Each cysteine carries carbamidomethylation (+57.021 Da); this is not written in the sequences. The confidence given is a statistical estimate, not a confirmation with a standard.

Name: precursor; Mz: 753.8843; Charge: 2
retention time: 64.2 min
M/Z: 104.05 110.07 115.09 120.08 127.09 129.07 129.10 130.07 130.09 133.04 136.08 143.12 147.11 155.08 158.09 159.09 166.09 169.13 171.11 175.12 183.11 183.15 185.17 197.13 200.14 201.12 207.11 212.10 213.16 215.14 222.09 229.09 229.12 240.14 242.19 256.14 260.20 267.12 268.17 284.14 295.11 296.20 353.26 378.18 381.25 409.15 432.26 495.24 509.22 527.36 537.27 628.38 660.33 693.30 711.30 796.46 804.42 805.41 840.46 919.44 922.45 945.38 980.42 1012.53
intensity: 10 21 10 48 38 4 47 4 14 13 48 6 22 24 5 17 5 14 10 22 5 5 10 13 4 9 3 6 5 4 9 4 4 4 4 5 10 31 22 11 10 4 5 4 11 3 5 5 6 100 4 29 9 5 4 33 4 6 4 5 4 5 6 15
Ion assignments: 147.11 y1 +K, 260.20 y2 +L, 527.36 y5 +PGL, 796.46 y8 +PGD, 1012.53 y10 +SE, 155.08 b2 +GP, 212.10 b3 +G, 495.24 b5 +PW, 711.30 b7 +SE, 980.42 b10 +PGD, 129.10 y1-18, 130.09 y1-17, 242.19 y2-18, 693.30 b7-18, 127.09 a2, 268.17 int PGL, 381.25 int PGLL, 537.27 int PGDPGL, 159.09 imm(W)
Top hit: GPGPWSEPGDPGLLK - 0.99
PTMs: none | Elemental formula: C69H103N17O21 | Theoretical neutral mass: 1505.7514 Da | Error: +1.7 ppm | Explained intensity: 46% | Cleavages seen: 7 of 14 | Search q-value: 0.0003

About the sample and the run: The sample was obtained from Dreissena polymorpha. The study looks for immune proteins of the zebra mussel Dreissena polymorpha by exposing pooled hemolymph ex vivo for 4 h to the protozoan Cryptosporidium parvum or to RNA poly I:C (a virus mimic), against unexposed controls. Hemocytes and plasma were analysed separately by label-free shotgun proteomics, with five replicates per condition and compartment. Digestion: trypsin. MS/MS acquired on Q Exactive HF.